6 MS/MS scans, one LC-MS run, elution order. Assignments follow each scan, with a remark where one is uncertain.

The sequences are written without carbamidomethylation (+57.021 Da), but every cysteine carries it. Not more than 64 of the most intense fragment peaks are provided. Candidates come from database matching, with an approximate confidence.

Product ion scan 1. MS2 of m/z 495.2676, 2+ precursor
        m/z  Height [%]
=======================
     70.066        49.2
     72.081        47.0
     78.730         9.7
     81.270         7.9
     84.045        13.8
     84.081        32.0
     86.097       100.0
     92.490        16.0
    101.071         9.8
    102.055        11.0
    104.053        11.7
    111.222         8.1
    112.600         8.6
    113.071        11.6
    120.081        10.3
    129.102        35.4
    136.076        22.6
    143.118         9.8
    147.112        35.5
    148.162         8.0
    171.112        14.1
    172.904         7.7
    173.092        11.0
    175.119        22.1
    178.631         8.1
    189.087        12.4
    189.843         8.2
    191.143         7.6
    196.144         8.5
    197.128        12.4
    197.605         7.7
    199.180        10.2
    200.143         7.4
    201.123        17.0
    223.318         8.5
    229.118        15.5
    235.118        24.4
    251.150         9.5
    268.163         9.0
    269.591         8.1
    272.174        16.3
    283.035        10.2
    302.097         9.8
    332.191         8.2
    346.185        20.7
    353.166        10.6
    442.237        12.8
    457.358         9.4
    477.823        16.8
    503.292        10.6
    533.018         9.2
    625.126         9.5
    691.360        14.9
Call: not identified

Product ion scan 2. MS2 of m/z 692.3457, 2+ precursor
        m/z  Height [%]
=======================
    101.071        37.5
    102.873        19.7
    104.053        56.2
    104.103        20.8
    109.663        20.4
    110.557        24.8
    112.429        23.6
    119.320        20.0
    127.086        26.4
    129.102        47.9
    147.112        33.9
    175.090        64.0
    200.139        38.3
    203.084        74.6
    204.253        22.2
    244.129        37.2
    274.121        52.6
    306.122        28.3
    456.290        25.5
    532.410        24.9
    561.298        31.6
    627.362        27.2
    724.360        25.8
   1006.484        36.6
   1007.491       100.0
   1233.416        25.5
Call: unassigned

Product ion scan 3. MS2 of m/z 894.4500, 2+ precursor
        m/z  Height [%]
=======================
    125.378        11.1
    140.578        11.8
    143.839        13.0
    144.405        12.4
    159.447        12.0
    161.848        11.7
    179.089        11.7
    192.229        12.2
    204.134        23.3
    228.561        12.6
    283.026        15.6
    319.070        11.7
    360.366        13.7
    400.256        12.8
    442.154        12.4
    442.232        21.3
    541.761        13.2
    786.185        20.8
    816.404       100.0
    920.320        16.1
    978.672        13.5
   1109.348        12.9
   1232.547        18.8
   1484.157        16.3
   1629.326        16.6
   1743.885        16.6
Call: not identified

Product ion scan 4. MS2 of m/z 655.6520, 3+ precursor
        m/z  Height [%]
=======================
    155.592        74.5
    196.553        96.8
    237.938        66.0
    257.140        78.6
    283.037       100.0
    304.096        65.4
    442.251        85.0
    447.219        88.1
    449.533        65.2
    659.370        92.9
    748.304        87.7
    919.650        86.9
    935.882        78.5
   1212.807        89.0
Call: HFSGFGDISTNAAIVANDK via the M+1 peak (confidence 35%)
Peaks accounted for: 257.140 is a2 | 447.219 is y4 | 659.370 is y6 | 748.304 is b7

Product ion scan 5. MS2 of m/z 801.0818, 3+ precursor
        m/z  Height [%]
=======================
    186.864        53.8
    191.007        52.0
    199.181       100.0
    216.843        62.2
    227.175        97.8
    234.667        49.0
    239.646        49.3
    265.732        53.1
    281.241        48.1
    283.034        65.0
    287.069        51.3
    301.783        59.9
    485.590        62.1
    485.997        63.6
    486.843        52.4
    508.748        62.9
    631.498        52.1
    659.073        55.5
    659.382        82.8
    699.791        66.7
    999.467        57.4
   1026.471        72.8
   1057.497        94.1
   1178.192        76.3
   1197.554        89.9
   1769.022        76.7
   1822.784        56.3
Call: unidentified

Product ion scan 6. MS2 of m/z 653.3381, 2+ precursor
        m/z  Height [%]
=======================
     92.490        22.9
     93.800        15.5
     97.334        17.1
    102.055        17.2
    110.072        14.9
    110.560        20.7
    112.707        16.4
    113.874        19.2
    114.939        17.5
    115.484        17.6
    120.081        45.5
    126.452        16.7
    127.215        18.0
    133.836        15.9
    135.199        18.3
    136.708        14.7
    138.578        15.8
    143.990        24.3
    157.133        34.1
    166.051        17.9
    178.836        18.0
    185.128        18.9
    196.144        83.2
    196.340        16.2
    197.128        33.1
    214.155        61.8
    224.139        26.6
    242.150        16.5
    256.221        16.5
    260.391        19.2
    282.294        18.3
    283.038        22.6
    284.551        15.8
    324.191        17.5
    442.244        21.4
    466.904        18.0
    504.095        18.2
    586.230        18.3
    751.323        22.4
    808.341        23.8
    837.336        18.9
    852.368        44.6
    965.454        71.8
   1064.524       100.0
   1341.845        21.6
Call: no peptide assigned

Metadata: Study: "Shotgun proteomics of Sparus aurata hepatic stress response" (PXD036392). organism=Sparus aurata. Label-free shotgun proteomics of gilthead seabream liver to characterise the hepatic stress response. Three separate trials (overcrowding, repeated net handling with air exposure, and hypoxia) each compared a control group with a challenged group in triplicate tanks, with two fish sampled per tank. Sample details: material: liver; trial: hypoxia; time: 48 h. The protease used was trypsin. MS used: Q Exactive.